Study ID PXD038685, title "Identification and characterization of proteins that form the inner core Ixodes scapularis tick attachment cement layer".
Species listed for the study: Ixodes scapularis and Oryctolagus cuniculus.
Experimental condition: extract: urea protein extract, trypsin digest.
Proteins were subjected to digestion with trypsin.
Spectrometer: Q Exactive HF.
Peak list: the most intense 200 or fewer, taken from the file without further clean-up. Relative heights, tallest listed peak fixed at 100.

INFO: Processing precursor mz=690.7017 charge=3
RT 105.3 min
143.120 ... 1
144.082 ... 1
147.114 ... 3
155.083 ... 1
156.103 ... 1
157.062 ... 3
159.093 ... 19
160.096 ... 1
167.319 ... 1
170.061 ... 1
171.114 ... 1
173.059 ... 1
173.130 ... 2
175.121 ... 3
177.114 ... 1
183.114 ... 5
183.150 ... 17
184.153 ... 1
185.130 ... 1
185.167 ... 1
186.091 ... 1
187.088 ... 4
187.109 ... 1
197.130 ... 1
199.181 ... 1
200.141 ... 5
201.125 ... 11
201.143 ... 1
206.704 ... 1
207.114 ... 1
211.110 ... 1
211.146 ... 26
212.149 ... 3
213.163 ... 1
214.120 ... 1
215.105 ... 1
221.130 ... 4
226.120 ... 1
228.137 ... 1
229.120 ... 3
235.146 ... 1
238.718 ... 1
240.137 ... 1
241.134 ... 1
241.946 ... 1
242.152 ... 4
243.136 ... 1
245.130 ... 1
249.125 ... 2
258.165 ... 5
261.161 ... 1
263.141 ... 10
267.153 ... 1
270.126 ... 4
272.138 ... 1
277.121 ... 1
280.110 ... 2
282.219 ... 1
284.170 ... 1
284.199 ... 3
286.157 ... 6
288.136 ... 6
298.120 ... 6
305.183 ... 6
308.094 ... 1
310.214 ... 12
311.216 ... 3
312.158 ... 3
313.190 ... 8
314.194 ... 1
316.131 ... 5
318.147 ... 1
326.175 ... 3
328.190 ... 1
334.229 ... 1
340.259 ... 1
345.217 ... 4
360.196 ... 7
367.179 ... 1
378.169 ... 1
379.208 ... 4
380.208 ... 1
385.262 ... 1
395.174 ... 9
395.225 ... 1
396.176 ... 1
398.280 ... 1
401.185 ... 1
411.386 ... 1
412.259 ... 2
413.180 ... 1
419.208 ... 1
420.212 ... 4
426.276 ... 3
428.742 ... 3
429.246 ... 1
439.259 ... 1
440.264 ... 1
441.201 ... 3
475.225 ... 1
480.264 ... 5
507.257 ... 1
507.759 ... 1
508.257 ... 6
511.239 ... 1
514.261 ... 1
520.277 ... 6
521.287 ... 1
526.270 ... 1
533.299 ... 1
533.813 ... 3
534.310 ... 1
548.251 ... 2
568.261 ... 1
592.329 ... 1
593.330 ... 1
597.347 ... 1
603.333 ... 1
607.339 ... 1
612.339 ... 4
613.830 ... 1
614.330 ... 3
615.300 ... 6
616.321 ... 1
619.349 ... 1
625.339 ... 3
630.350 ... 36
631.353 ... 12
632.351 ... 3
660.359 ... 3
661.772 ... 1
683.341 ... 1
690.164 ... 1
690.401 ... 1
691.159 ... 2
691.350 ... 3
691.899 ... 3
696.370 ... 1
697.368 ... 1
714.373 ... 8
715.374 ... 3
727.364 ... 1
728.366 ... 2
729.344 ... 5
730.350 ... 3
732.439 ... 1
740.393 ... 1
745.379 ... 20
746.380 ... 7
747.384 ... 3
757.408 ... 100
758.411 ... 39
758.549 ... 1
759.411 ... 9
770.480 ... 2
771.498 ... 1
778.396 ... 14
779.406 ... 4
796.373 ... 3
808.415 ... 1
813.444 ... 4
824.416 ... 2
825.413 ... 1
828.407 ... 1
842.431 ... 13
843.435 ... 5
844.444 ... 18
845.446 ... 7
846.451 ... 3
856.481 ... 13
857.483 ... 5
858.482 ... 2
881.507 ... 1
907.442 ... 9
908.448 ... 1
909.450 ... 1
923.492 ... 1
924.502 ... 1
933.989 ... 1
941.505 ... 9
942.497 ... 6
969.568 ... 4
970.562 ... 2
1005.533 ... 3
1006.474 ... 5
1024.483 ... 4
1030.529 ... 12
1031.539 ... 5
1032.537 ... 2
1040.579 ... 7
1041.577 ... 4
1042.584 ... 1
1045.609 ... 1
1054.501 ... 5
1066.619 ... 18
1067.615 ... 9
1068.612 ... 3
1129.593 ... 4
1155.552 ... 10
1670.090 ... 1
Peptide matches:
1. NIKEEDLVVWVDPLDGTK, confident
Modifications: none
Formula: C93H148N22O31
Error: +7.3 ppm
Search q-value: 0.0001
Protein: 3'(2'),5'-bisphosphate nucleotidase 1 (Q4VRW1)
Protein positions: 111-128
Neutral mass: 2069.083 Da
Stretches of unproven order: N1-I2, K3-E5, G16-T17
Fragment annotation: y1+ at 147.11 | imm(W) at 159.09 | imm(W) isotope at 160.10 | a2+ at 200.14 | a2+ isotope at 201.14 | b2-NH3+ at 211.11 | b2+ at 228.14 | y5++ at 267.15 | y3+ at 305.18 | int. VDP at 312.16 | int. DPL at 326.18 | int. DLV at 328.19 | int. WVD at 401.19 | y4+ at 420.21 | int. DPLD at 441.20 | y9-NH3++ at 507.26 | y9-NH3++ isotope at 507.76 | y5+ at 533.30 | y6-H2O+ at 612.34 | b10++ at 613.83 | b5+ at 614.33 | y6+ at 630.35 | y6+ isotope at 631.35 | y6+ 2nd isotope at 632.35 | y7-H2O+ at 727.36 | b6+ at 729.34 | b6+ isotope at 730.35 | y7+ at 745.38 | y7+ isotope at 746.38 | y7+ 2nd isotope at 747.38 | b7-H2O+ at 824.42 | b7-H2O+ isotope at 825.41 | b7+ at 842.43 | b7+ isotope at 843.44 | y8+ at 844.44 | y8+ isotope at 845.45 | y8+ 2nd isotope at 846.45 | b8-H2O+ at 923.49 | b8-H2O+ isotope at 924.50 | b8+ at 941.51 | y9+ at 1030.53 | y9+ isotope at 1031.54 | y9+ 2nd isotope at 1032.54 | b9+ at 1040.58 | b9+ isotope at 1041.58 | b9+ 2nd isotope at 1042.58 | y10+ at 1129.59